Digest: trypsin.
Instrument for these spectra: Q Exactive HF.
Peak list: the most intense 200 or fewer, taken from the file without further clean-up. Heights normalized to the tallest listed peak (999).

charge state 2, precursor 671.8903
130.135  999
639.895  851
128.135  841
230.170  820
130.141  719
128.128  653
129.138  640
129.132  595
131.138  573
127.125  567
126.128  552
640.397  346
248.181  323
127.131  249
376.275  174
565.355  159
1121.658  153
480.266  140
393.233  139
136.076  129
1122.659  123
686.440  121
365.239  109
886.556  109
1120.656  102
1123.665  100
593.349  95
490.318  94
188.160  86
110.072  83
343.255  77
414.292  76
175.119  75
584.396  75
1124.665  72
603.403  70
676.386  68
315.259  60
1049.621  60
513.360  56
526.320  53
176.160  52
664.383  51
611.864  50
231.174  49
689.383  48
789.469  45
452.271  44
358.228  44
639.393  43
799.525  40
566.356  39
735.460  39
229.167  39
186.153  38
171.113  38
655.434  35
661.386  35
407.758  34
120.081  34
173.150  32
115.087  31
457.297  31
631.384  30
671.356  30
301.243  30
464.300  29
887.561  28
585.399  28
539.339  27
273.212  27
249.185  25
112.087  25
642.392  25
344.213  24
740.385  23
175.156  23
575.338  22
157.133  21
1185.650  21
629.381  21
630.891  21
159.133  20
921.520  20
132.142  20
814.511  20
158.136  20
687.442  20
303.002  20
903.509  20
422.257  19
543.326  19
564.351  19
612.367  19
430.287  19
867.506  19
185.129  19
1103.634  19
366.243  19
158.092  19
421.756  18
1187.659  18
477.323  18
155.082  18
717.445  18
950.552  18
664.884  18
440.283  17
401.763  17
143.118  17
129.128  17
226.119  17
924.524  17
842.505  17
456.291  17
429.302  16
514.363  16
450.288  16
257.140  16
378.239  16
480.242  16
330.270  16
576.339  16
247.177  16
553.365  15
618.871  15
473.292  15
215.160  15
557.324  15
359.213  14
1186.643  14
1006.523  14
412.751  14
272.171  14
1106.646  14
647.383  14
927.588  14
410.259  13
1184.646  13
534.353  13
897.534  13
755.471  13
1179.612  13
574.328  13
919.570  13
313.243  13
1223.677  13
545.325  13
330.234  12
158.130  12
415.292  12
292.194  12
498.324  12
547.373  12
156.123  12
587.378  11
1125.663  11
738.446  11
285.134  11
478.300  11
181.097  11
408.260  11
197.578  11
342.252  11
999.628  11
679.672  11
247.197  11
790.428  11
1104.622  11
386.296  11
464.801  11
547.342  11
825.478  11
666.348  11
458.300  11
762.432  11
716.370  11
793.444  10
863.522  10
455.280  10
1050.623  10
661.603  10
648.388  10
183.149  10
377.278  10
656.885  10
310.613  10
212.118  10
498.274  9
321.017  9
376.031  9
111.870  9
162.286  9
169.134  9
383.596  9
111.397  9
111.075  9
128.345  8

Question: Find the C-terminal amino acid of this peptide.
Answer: Lysine (K).

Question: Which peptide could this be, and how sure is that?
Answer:
1. [+229.1629]-YSIM[+15.9949]INK[+229.1629] (95%)

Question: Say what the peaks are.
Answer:
- y_1, 376.275
- y_2, 490.318
- y_3, 603.403
- y_5, 863.522
- y_6, 950.552
- b_1, 393.233
- b_2, 480.266
- b_3, 593.349
- b_4, 740.385
- y_2-NH3, 473.292
- y_3-H2O, 585.399
- y_4-CH4SO, 686.440
- y_5-CH4SO, 799.525
- y_6-CH4SO, 886.556
- b_3-H2O, 575.338
- b_4-CH4SO, 676.386
- b_5-CH4SO, 789.469
- b_6-CH4SO, 903.509
- a_1, 365.239
- a_2, 452.271
- a_3, 565.355
- p-CH4SO^2+, 639.895
- Y immonium, 136.076
- tag ion, 230.170
- reporter, 126.128
- reporter, 127.125
- reporter, 127.131
- reporter, 128.128
- reporter, 128.135
- reporter, 129.128
- reporter, 129.132
- reporter, 129.138
- reporter, 130.135
- reporter, 130.141
- reporter, 131.138
- reporter 13C, 132.142
- tag ion 13C, 231.174
- a_1 13C, 366.243
- y_1 13C, 377.278
- a_3 13C, 566.356
- b_3-H2O 13C, 576.339
- p-CH4SO^2+ 13C, 640.397
- y_4-CH4SO 13C, 687.442
- y_6-CH4SO 13C, 887.561
Likely also present: [+229.1629]-GAPAYTPTTGPQVSPLAR (3+, m/z 671.70): y_1 175.119, b_2 358.228, b_3 455.280, y_4 456.291, b_4 526.320, y_5 543.326, y_6 642.392, b_5 689.383, b_6 790.428, y_8 867.506, y_9 924.524, y_12 1223.677